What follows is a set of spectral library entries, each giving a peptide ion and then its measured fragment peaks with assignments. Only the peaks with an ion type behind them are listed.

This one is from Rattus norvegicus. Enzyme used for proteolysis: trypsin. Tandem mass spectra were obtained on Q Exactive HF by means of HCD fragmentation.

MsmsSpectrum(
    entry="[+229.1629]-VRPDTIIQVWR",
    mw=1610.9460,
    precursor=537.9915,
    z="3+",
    Mz=np.array([101.071,158.092,159.092,175.119,230.171,349.214,399.737,512.823,531.988,576.856,588.326,626.384,701.410,781.439,915.549]),
    ab=np.array([5,5,100,26,25,34,5,5,4,14,9,6,11,4,14]),
    ion=["imm. Q","y1-NH3","imm. W","y1","whole tag","b4^2","b5^2","b7^2","prec-H2O^3","b8^2","y4","b9^2","y5","b5-NH3","y7"]
)
Certainty: very strong, 99%

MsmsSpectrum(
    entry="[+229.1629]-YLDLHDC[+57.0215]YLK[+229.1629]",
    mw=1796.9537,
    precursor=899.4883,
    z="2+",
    Mz=np.array([110.072,230.171,365.240,376.276,393.234,478.328,489.361,506.319,532.778,621.347,652.426,734.429,812.457,843.493,871.487,890.486,890.992,927.482,986.518,1064.538,1146.550,1177.629,1292.656,1309.623,1405.740,1422.690]),
    ab=np.array([9,83,11,57,33,4,16,18,5,100,8,28,47,5,23,14,20,24,34,28,5,35,15,8,10,9]),
    ion=["imm. H","whole tag","a1","y1","b1","a2","y2","b2","y6^2","b3","y3","b4","y4","a5","b5","prec-H2O^2","prec-H2O^2 iso1","y5","b6","y6","b7","y7","y8","b8","y9","b9"]
)
Certainty: very strong, 99%